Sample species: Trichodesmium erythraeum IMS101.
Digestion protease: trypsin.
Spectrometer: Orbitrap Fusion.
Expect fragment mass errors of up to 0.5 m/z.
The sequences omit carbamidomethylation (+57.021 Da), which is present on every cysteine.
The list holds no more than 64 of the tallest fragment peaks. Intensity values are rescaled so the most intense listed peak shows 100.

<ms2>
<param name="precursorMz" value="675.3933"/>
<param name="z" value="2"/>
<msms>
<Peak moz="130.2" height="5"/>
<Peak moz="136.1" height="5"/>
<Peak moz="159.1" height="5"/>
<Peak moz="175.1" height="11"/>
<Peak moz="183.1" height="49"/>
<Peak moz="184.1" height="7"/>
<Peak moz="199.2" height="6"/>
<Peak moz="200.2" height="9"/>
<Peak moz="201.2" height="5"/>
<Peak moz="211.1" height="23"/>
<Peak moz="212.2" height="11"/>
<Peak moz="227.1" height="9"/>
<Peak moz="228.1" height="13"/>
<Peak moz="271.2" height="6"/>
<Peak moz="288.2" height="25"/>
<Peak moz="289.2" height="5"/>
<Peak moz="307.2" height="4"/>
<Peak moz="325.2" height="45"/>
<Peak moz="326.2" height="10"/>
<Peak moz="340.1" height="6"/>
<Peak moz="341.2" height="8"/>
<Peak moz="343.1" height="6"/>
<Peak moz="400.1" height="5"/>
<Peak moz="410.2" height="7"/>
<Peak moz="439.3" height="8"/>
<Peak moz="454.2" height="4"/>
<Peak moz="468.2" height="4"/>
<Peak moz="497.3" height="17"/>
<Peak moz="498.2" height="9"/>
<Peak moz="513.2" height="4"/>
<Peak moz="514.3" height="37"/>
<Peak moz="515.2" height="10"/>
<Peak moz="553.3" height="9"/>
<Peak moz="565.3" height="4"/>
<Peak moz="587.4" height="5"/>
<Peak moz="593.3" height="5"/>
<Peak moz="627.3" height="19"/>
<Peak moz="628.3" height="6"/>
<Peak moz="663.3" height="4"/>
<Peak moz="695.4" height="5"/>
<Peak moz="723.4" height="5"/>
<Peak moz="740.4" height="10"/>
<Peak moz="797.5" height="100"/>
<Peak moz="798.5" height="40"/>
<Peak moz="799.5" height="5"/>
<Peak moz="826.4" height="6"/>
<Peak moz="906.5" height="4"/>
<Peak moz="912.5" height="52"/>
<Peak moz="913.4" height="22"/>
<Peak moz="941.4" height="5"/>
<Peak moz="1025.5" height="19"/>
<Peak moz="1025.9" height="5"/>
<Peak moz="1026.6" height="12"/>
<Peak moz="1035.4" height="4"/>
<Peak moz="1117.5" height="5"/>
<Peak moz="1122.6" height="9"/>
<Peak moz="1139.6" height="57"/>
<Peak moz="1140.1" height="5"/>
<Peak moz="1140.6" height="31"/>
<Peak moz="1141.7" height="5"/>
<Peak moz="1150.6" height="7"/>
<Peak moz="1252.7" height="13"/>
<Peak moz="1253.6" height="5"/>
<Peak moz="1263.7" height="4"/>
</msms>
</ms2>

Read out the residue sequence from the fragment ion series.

The 2+ precursor ion, m/z 675.3933, has neutral mass 1348.772 Da.

y ions in order from the C-terminus, measured from water plus a proton (19.018):
y1 175.1: +156.1 = R
y2 288.2: +113.1 = L/I
y4 514.3: +226.1 = tentatively E + P, or L/I + L/I, order unknown
y5 627.3: +113.0 = L/I
y6 740.4: +113.1 = L/I
y7 797.5: +57.1 = G
y8 912.5: +115.0 = D
y9 1025.5: +113.0 = L/I
y10 1139.6: +114.1 = N
y11 1252.7: +113.1 = L/I
Gap from the last y ion to MH+: 97.1 = P

Beginning at a proton (1.007), read the b ions from the N-terminus:
b2 211.1: +210.1 = tentatively L/I + P, order unknown
b3 325.2: +114.1 = N
b5 553.3: +228.1 = tentatively D + L/I, or E + V, or M + P, or N + N, order unknown

From these steps alone: PLNLDGLL<226.1>LR. Any L could be I.

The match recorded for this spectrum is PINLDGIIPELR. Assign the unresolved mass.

226.1 = PE (calculated 226.095)
The peptide's calculated mass is 1348.771 Da.

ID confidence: very strong
Assignments:
175.1 → y1 +R
288.2 → y2 +L
514.3 → y4 +PE
627.3 → y5 +I
740.4 → y6 +I
797.5 → y7 +G
912.5 → y8 +D
1025.5 → y9 +L
513.2 → y9(2+)
1139.6 → y10 +N
1252.7 → y11 +I
211.1 → b2 +PI
325.2 → b3 +N
553.3 → b5 +LD
271.2 → y2-NH3
497.3 → y4-NH3
1122.6 → y10-NH3
307.2 → b3-H2O
593.3 → b6-NH3
183.1 → a2
410.2 → a4
695.4 → a7
515.2 → y4 13C
628.3 → y5 13C
798.5 → y7 13C
913.4 → y8 13C
1253.6 → y11 13C